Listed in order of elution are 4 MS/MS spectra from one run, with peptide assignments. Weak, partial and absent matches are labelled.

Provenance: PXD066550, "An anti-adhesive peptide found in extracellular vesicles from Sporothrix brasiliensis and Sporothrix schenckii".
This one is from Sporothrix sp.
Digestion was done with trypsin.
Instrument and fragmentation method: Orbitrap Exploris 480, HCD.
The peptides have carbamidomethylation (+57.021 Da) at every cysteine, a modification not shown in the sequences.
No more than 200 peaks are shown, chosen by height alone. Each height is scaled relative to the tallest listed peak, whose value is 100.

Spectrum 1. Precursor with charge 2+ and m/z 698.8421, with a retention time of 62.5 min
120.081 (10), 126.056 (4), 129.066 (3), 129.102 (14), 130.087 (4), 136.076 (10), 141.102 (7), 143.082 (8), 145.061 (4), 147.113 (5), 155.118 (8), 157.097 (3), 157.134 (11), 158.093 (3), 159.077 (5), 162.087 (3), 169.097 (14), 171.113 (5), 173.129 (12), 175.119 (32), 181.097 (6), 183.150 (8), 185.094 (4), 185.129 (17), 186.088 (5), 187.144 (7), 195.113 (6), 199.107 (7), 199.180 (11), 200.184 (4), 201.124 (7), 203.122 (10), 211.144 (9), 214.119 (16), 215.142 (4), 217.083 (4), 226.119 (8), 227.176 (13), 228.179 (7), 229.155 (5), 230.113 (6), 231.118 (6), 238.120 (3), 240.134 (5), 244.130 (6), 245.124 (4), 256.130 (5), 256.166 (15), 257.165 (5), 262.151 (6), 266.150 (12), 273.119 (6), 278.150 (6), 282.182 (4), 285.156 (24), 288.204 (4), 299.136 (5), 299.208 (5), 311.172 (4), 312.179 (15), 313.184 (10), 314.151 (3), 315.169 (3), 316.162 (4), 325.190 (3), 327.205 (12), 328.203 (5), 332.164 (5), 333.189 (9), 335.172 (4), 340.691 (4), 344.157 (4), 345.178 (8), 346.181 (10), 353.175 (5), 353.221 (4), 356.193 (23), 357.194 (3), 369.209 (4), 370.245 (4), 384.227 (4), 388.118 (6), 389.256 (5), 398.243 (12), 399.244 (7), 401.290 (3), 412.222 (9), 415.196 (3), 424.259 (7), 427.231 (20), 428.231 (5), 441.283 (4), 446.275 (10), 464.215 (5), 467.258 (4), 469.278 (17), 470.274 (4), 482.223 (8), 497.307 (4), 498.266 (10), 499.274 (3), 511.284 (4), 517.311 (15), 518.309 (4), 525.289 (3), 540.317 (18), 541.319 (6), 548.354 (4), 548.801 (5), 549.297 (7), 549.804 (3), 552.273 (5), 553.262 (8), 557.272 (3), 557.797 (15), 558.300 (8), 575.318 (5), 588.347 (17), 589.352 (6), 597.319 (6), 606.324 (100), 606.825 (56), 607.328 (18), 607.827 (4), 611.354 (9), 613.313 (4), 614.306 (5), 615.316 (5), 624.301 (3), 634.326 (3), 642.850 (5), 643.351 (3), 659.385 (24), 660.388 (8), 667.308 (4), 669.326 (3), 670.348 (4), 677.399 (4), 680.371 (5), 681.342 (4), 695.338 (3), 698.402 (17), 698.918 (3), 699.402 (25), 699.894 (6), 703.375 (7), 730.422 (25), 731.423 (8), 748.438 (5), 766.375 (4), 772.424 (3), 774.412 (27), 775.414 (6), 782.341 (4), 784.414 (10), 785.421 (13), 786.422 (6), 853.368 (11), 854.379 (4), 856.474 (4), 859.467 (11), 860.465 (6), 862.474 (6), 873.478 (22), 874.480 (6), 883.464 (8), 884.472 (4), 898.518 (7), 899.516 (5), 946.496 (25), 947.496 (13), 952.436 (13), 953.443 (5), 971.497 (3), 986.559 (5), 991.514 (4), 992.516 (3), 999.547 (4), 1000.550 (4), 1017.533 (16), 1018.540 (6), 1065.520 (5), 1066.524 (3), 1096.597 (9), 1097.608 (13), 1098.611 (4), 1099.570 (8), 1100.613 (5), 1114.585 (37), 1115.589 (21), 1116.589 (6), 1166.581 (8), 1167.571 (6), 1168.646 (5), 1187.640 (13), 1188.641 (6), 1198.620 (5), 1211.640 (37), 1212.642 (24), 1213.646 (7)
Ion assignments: y1 175.12 | y4 552.27 | y5 667.31 | y7 853.37 | y8 952.44 | y9 1065.52 | b3 332.16 | y1-NH3 158.09 | y2-NH3 273.12 | b3-H2O 314.15 | a2 203.12 | imm. Y 136.08 | y8 isotope 953.44 | y9 isotope 1066.52
Putative peptide: VMTIVADDYVDR
Assignment confidence: 90%
PTMs: none
Intensity explained: 7%
Bonds covered: 6 of 11
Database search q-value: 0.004
Order taken from the database: V1-T3, A6-D7, Y9-D11

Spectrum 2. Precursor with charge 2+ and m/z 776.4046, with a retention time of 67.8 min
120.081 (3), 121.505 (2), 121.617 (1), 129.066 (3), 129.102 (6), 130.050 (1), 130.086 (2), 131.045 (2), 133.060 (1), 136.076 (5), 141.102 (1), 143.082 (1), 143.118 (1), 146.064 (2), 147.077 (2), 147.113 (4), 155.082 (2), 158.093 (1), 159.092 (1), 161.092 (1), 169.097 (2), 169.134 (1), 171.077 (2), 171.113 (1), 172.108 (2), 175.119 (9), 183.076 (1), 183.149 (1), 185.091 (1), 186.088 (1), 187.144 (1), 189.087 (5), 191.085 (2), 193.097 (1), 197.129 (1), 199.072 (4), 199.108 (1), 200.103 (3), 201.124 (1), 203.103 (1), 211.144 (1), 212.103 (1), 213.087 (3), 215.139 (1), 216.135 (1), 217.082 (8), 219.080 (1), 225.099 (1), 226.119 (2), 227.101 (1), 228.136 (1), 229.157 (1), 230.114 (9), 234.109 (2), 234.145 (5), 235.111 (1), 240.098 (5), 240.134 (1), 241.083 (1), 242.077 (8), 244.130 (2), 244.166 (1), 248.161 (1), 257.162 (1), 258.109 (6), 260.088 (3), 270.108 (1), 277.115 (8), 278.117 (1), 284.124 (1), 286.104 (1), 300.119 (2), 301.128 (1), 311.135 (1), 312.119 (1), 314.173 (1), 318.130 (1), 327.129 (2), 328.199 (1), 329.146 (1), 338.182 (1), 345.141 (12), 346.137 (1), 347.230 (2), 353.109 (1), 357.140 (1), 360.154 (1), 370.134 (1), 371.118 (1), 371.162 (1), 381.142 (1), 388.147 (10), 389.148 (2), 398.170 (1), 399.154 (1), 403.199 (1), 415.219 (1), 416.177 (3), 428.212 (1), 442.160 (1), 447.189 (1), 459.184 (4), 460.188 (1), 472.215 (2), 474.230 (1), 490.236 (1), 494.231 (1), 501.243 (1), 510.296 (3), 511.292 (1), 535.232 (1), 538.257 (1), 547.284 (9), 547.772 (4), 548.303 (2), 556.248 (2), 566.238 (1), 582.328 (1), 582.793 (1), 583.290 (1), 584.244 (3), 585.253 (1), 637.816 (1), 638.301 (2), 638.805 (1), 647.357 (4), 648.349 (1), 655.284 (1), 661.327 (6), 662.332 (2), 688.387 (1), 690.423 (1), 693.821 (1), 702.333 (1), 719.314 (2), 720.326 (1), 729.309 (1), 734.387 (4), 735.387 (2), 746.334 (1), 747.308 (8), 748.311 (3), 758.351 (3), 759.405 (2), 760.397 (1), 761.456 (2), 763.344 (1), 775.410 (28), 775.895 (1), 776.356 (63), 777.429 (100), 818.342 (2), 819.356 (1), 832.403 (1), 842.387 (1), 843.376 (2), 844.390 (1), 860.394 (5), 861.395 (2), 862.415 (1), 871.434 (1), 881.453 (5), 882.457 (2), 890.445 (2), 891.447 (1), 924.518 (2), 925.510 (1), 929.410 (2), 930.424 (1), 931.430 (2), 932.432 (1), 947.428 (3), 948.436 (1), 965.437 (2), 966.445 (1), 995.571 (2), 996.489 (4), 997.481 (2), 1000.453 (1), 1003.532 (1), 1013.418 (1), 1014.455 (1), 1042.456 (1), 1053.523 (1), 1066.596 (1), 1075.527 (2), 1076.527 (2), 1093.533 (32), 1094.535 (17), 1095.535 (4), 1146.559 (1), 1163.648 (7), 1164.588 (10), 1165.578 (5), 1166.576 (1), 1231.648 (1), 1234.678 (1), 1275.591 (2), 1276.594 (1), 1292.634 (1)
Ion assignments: y1 175.12 | y6 690.42 | y7 761.46 | y8 924.52 | y9 995.57 | y10 1066.60 | y11 1163.65 | y11++ 582.33 | y12 1234.68 | b2 189.09 | b3 318.13 | y1-NH3 158.09 | b2-H2O 171.08 | b3-H2O 300.12 | b4-H2O 371.16 | b9-H2O 844.39 | a2 161.09 | imm. Y 136.08
Putative peptide: TSEAPAAYALTSTIR
Assignment confidence: 90%
PTMs: none
Intensity explained: 7%
Bonds covered: 9 of 14
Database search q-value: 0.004
From protein: Uncharacterized protein (SEUCBS140593_000481, A0ABP0AQ54)
Location: 93-107
Order taken from the database: T1-S2, L10-I14

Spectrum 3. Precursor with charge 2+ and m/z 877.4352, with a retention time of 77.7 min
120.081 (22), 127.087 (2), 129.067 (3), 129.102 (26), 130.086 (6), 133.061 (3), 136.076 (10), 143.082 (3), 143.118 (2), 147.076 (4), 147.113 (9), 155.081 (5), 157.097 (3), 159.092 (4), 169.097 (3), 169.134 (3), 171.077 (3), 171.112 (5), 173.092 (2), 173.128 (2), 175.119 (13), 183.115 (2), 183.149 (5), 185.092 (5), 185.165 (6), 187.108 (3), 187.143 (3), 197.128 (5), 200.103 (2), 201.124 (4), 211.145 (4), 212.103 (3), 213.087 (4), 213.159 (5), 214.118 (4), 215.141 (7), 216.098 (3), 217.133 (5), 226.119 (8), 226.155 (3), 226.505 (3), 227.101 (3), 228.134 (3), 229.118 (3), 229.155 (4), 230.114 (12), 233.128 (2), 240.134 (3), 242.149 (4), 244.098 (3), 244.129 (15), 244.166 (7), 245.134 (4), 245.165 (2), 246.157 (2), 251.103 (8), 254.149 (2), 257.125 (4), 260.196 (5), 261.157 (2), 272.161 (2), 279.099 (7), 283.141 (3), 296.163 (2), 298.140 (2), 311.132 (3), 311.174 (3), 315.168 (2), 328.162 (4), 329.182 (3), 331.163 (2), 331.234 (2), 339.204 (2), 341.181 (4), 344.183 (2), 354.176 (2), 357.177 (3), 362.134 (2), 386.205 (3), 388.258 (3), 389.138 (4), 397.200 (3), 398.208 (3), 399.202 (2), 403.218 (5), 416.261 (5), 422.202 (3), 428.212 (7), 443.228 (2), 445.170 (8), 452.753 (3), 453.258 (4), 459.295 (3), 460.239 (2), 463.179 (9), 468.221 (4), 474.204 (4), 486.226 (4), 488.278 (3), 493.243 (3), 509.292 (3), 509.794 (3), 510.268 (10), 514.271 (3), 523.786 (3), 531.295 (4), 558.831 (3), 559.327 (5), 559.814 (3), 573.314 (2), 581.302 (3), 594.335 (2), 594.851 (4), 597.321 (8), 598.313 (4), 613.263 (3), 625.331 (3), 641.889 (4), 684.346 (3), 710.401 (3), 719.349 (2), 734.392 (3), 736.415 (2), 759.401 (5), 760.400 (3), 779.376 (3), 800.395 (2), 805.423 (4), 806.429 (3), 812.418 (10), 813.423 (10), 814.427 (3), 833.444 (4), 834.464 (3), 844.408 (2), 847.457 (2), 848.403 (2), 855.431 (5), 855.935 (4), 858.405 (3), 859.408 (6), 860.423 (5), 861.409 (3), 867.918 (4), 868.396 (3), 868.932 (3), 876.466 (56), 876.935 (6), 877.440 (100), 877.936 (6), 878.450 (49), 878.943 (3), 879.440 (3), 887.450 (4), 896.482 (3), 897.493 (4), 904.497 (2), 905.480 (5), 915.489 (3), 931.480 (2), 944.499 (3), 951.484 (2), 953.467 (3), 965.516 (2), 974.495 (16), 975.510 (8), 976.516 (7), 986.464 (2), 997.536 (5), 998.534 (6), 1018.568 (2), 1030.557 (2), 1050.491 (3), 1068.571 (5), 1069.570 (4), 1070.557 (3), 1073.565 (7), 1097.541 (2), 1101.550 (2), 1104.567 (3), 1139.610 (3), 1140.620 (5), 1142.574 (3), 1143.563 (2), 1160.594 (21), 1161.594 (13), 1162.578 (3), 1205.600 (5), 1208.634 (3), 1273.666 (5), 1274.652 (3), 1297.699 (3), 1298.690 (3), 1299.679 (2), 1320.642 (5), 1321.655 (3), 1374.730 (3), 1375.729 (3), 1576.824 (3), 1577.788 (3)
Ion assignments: y1 175.12 | y2 246.16 | y4 416.26 | y5 531.30 | y7 759.40 | y8 887.45 | y9 974.50 | y10 1073.57 | y11 1160.59 | y12 1273.67 | y13 1374.73 | b2 279.10 | y5-NH3 514.27 | y11-H2O 1142.57 | y11-NH3 1143.56 | b3-H2O 362.13 | b4-H2O 463.18 | a2 251.10 | prec-NH3++ 868.93 | prec++ 877.44 | int. GIA 242.15 | int. SQL-H2O 311.17 | int. VSQ 315.17 | int. SQL 329.18 | int. QLD 357.18 | int. TTIS 403.22 | imm. Y 136.08 | y7 isotope 760.40 | prec++ isotope 877.94 | y11 isotope 1161.59 | y13 isotope 1375.73
Putative peptide: DYTTISVSQLDDGIAR
Assignment confidence: 99%
PTMs: none
Intensity explained: 26%
Bonds covered: 12 of 15
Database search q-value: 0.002
From protein: Aminotransferase class I/classII large domain-containing protein (SEUCBS140593_000585, A0ABP0AR50)
Location: 295-310
Order taken from the database: D1-Y2, L10-D11, G13-I14

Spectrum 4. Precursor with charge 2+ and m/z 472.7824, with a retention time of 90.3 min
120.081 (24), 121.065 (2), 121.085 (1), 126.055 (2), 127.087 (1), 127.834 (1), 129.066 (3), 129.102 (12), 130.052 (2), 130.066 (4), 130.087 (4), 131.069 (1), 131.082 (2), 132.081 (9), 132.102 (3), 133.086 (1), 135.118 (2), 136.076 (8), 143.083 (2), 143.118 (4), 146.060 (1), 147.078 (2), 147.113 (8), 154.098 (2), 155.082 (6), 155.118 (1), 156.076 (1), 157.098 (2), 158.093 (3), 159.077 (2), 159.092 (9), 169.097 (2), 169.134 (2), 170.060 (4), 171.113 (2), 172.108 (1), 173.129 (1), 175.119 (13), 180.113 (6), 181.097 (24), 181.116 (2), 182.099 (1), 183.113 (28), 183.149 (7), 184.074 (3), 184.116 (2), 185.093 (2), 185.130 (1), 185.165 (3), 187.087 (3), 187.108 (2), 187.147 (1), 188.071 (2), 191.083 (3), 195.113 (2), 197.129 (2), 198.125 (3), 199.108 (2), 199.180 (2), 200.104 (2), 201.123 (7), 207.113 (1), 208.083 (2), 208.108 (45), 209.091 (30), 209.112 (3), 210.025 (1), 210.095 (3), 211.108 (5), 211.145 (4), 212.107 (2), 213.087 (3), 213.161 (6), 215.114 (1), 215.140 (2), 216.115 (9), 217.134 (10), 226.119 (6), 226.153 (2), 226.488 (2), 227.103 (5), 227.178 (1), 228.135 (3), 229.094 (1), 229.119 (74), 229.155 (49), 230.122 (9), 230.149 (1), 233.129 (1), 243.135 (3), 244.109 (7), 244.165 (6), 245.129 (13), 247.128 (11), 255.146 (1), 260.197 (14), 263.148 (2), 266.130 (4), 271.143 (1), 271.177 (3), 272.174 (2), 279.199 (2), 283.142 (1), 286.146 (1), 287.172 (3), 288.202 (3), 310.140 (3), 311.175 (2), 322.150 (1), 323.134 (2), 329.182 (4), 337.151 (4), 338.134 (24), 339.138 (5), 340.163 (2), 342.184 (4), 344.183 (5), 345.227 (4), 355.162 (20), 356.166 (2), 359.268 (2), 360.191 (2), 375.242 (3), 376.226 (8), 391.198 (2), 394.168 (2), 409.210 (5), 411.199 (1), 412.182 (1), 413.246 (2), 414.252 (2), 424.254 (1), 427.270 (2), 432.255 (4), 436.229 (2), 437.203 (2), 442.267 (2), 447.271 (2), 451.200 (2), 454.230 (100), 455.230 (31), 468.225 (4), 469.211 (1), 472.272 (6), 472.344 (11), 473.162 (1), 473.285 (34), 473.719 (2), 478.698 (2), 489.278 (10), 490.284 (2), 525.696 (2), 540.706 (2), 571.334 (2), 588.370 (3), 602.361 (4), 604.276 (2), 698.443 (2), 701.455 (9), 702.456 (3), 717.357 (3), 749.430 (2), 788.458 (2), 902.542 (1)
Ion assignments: no ion series assigned
Putative peptide: unknown